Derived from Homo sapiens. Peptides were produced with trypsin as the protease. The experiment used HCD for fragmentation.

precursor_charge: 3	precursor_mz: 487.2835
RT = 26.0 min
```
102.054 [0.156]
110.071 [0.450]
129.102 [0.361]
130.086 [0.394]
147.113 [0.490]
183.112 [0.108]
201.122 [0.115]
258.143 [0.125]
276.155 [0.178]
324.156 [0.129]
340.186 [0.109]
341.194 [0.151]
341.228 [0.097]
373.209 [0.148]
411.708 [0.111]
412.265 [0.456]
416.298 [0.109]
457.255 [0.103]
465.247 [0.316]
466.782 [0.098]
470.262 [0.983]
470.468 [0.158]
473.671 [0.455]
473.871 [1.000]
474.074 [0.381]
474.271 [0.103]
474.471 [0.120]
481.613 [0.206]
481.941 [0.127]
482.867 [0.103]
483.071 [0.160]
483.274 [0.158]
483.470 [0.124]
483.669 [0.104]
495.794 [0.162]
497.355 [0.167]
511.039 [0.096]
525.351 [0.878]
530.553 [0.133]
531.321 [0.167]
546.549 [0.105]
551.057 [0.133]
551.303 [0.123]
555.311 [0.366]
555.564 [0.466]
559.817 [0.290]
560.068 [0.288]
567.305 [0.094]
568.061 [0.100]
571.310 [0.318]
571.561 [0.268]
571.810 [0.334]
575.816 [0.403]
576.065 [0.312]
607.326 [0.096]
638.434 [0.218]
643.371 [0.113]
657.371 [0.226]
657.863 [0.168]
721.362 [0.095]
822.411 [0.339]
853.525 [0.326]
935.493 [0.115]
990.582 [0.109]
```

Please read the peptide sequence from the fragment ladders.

The 3+ precursor ion, m/z 487.2835, has neutral mass 1458.829 Da.

y fragments, read from the C-terminus, starting with one water and one proton (19.018):
y1 147.113: +128.095 = K
y2 276.155: +129.042 = E
y3 373.209: +97.054 = P
y4 470.262: +97.053 = P
y6 721.362: +251.100 = possibly H + N
y7 822.411: +101.049 = T
y8 935.493: +113.082 = L/I
Beyond the last y ion, up to the whole peptide (MH+): 524.34 = a gap, left open

b ions read from the N-terminal end; the starting point is a proton (1.007):
b 341.228: +340.221 = a gap, left open
b 412.265: +71.037 = A
b 525.351: +113.086 = L/I
b 638.434: +113.083 = L/I
b 853.525: +215.091 = possibly N + T, or Q + S
b 990.582: +137.057 = H

b 853.525 plus y 721.362 differs from the neutral mass plus two protons by 114.04 = N

Result: [gap 340.221]ALLTNHPPEK, incomplete where a mass is shown. Mass does not tell L from I, so L stands for either.

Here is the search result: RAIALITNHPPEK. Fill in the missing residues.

340.221: RAI, 340.222 by calculation
Peptide mass: 1458.831 Da (calculated).

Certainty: secure
Fragment annotation: 102.054 (immonium E), 110.071 (immonium H), 129.102 (y1-18), 130.086 (y1-17), 147.113 (y1), 258.143 (y2-18), 276.155 (y2), 324.156 (internal-PPE), 341.228 (b3), 373.209 (y3), 411.708 (y7^2), 412.265 (b4), 470.262 (y4), 481.613 (parent-17^3), 495.794 (b9^2), 497.355 (a5), 525.351 (b5), 551.303 (y10-18^2), 638.434 (b6), 643.371 (y12-18^2), 657.371 (b12^2), 721.362 (y6), 822.411 (y7), 853.525 (b8), 935.493 (y8), 990.582 (b9)